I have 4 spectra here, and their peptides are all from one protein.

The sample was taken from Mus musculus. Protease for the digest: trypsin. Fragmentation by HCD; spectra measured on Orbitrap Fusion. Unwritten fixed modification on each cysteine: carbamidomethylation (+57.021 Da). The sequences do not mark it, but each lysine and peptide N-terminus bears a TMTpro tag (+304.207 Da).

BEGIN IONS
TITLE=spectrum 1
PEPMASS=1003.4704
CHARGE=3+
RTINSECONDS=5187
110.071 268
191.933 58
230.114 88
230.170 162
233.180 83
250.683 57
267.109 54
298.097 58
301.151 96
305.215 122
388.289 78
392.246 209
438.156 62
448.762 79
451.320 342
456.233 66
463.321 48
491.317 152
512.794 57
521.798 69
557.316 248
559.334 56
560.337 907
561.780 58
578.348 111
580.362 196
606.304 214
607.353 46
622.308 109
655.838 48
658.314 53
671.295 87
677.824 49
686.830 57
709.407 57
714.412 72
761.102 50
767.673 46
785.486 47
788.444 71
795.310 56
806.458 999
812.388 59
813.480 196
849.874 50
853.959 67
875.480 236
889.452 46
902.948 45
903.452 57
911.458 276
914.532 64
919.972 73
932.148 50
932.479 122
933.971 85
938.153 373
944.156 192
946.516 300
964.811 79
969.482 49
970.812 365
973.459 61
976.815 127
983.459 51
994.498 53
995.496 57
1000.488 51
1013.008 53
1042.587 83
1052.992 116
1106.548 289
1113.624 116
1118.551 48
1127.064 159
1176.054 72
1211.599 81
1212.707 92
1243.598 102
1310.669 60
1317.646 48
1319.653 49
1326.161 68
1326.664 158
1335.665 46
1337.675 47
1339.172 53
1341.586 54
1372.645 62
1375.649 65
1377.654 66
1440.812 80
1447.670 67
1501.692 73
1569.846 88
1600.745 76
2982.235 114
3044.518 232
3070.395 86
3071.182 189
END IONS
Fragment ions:
y1 +K: 451.32
y2 +E: 580.36
y3 +E: 709.41
y4 +P: 806.46
y5 +S[+79.9663]: 973.46
y8 +HCA: 1341.59
y8 2+: 671.30
y11 2+ +VEE: 849.87
y18 2+: 1176.05
b1 +S: 392.25
b2 +V: 491.32
b3 +S[+79.9663]: 658.31
b5 +PG: 812.39
b6 +V: 911.46
b9 +TQA: 1211.60
b10 +V: 1310.67
b14 2+: 902.95
y4-H2O: 788.44
y5-H3PO4: 875.48
y6-H3PO4: 946.52
y7-H3PO4: 1106.55
y8-H3PO4: 1243.60
y8-H3PO4 2+: 622.31
y9-H3PO4: 1372.65
y9-H3PO4 2+: 686.83
y10-H3PO4: 1501.69
y15-H3PO4 2+: 1000.49
y18-H3PO4 2+: 1127.06
b3-H3PO4: 560.34
b5-H3PO4: 714.41
b6-H3PO4: 813.48
b7-H3PO4: 914.53
b7-H2O: 994.50
b8-H3PO4: 1042.59
b9-H3PO4: 1113.62
b12-H3PO4: 1440.81
b13-H3PO4: 1569.85
b14-H3PO4 2+: 853.96
b15-H3PO4 2+: 933.97
b16-H3PO4 2+: 969.48
b17-H3PO4 2+: 1052.99
a2: 463.32
p-H3PO4 3+: 970.81
internal-TQ: 230.11
internal-EH: 267.11
internal-HC: 298.10
internal-TQA: 301.15
immonium H: 110.07
intact tag: 305.22
b14 2+ isotope: 903.45
b7-H2O isotope: 995.50
Putative peptide: SVS[+79.9663]PGVTQAVVEEHCAS[+79.9663]PEEK [almost certain, 99%]

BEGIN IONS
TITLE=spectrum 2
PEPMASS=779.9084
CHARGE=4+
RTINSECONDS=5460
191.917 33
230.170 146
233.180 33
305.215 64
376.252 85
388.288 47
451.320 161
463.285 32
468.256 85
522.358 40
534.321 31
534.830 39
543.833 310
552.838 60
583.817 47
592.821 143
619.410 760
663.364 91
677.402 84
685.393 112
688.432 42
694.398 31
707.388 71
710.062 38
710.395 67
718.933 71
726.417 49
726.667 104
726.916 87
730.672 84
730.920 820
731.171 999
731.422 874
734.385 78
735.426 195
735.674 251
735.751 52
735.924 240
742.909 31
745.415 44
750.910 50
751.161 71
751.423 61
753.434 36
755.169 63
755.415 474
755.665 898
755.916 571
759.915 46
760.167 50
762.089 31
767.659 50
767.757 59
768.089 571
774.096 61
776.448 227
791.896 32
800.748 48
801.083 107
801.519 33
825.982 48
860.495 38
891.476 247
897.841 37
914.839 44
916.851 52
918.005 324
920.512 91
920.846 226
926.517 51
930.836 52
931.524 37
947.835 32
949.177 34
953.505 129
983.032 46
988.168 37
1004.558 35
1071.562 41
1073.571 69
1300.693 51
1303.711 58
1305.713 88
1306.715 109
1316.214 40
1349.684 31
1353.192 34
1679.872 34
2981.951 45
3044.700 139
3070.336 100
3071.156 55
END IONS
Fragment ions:
y1 +K: 451.32
y2 +A: 522.36
y3 +P: 619.41
y7 2+: 592.82
b1 +A: 376.25
b2 +S: 463.29
b3 +A: 534.32
b4 +E: 663.36
b5 +L: 776.45
b6 +D: 891.48
b7 +I: 1004.56
b8 2+ +K: 718.93
b10 2+ +DV: 825.98
y4-H3PO4: 688.43
y5-H3PO4: 801.52
y7-H3PO4 2+: 543.83
y7-H2O 2+: 583.82
y10-H3PO4 2+: 734.39
y11-H3PO4 2+: 791.90
b11-H3PO4 2+: 860.50
b12-H3PO4 2+: 918.01
p-H3PO4 4+: 755.42
intact tag: 305.22
p-H3PO4 4+ isotope: 755.67
p-H3PO4 4+ 2nd isotope: 755.92
Putative peptide: ASAELDIKDVS[+79.9663]DERLS[+79.9663]PAK [almost certain, 99%]

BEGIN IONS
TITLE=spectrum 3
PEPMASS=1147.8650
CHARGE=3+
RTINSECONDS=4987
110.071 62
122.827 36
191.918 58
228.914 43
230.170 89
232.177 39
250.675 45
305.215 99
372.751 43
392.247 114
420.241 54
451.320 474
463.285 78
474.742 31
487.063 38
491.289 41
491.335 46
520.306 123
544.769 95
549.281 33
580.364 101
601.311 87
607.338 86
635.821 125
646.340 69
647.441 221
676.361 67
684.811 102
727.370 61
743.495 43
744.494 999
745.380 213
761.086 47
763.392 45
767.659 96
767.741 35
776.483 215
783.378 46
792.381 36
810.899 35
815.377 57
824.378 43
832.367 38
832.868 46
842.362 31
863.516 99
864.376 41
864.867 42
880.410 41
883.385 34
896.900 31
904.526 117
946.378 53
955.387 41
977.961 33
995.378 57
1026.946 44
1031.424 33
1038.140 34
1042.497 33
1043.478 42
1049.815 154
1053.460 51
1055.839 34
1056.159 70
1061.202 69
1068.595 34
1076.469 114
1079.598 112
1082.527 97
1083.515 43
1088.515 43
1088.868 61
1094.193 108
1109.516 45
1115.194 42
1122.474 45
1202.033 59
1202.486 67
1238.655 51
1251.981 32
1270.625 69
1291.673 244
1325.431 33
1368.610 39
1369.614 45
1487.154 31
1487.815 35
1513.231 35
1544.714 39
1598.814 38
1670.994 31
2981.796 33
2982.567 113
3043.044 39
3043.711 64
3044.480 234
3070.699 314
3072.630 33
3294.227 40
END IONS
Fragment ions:
y1 +K: 451.32
y2 +E: 580.36
y4 +PV: 776.48
y5 +S: 863.52
y7 +SE: 1079.60
y9 +PD: 1291.67
y9 2+: 646.34
y11 +PV: 1487.82
b1 +D: 420.24
b2 +E: 549.28
b4 +NE: 792.38
b5 2+ +R: 474.74
y12-H2O: 1598.81
b7-H3PO4: 1088.52
b7-H3PO4 2+: 544.77
b8-H3PO4 2+: 601.31
b9-H3PO4: 1368.61
b9-H3PO4 2+: 684.81
b12-H3PO4 2+: 864.38
b15-H3PO4 2+: 1026.95
a1: 392.25
p-H3PO4 3+: 1115.19
intact tag: 305.22
b9-H3PO4 isotope: 1369.61
Putative peptide: DENERAS[+79.9663]LS[+79.9663]PM[+15.9949]DEPVPDSESPVEK [highly likely, 90%]

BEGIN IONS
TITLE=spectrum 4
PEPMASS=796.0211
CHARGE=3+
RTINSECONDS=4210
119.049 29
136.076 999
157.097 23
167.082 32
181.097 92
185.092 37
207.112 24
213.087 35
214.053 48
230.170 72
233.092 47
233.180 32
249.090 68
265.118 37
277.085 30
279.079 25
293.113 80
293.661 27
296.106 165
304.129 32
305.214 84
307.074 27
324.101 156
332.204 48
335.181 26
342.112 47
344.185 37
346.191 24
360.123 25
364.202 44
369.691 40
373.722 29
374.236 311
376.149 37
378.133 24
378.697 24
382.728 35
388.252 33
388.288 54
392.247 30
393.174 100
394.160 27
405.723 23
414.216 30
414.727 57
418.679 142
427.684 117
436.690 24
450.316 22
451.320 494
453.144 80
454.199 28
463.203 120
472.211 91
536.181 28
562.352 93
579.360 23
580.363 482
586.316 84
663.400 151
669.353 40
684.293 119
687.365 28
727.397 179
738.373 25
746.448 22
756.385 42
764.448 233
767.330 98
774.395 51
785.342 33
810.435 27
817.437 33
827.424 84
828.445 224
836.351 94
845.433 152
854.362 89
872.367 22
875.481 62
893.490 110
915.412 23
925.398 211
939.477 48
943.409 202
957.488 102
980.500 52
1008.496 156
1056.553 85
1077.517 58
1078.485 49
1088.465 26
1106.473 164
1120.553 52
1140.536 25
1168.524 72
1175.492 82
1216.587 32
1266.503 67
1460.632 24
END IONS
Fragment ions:
y1 +K: 451.32
y2 +E: 580.36
y3 +M[+15.9949]: 727.40
y3 2+: 364.20
y4 +T: 828.45
y4 2+: 414.73
y5 +E: 957.49
y6 +Y: 1120.55
b1 +S[+79.9663]: 472.21
b3 +PD: 684.29
b4 +T: 785.34
b5 +S: 872.37
b6 +A: 943.41
b7 +Y: 1106.47
b8 +C: 1266.50
y2-H2O: 562.35
y3-CH4SO: 663.40
y3-CH4SO 2+: 332.20
y4-CH4SO: 764.45
y4-H2O: 810.44
y4-CH4SO 2+: 382.73
y4-H2O 2+: 405.72
y5-CH4SO: 893.49
y5-H2O: 939.48
y6-CH4SO: 1056.55
y7-CH4SO: 1216.59
b3-H3PO4: 586.32
b4-H3PO4: 687.37
b4-H2O: 767.33
b5-H3PO4: 774.40
b5-H2O: 854.36
b6-H3PO4: 845.43
b6-H2O: 925.40
b7-H3PO4: 1008.50
b7-H2O: 1088.47
b8-H3PO4: 1168.52
b10-H3PO4: 1460.63
a6: 915.41
a7: 1078.49
internal-PD-CO: 185.09
internal-PD: 213.09
internal-TM[+15.9949]: 249.09
internal-YE-CO: 265.12
internal-M[+15.9949]E: 277.09
internal-YE: 293.11
internal-YC-CO: 296.11
internal-YC: 324.10
internal-ETM[+15.9949]-H2O: 360.12
internal-YET-H2O: 376.15
internal-ETM[+15.9949]: 378.13
internal-YET: 394.16
internal-CYE: 453.14
immonium Y: 136.08
intact tag: 305.21
Putative peptide: S[+79.9663]PDTSAYCYETM[+15.9949]EK [almost certain, 99%]

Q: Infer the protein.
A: Microtubule-associated protein 1B (Map1b, P14873).